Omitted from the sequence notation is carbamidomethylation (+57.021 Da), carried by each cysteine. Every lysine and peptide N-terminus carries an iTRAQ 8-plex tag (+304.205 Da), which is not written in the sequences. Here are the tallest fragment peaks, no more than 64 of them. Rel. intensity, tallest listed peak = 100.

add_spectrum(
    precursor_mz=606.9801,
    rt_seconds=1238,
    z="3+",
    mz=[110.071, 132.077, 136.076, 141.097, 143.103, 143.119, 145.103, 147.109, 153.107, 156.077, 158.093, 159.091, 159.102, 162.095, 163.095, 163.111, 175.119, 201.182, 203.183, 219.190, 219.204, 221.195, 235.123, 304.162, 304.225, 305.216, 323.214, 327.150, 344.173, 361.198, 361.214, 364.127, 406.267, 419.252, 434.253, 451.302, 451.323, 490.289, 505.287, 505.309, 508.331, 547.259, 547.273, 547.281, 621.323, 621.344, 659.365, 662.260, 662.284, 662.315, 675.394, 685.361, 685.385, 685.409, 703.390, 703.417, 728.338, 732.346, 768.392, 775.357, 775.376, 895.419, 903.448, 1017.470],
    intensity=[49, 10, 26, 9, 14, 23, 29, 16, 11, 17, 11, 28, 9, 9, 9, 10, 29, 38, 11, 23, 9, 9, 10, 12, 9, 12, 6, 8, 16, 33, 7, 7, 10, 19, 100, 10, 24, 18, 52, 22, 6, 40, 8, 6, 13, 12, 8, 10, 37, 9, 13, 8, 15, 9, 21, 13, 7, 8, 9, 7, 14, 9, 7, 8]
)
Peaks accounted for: 158.093 is y1-NH3 | 159.091 is W immonium | 175.119 is y1 | 344.173 is y2-NH3 | 361.198 is y2 | 406.267 is a1 | 434.253 is b1 | 505.287 is b2 | 547.259 is y4 | 662.284 is y5 | 675.394 is a4 | 685.385 is b4-H2O | 703.390 is b4 | 775.376 is y6 | 903.448 is y7 | 1017.470 is y8
Leading candidate: EAPTVNQIDGEWR
Match confidence: very strong
PTMs: only the fixed ones
Formula: C72[13C]7H123N22[15N]O26
Monoisotopic mass: 1817.9215 Da
Intensity explained: 41%
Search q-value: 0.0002
Order not shown by the fragments: P3-T4, G10-E11

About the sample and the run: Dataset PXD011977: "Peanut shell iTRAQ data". Derived from Arachis hypogaea. Sample conditions: run type: fraction series; material: shell; extract: high-pH reversed-phase peptide fraction; itraq channels: mixed treatment conditions. Protease: trypsin. The instrument used was TripleTOF 5600.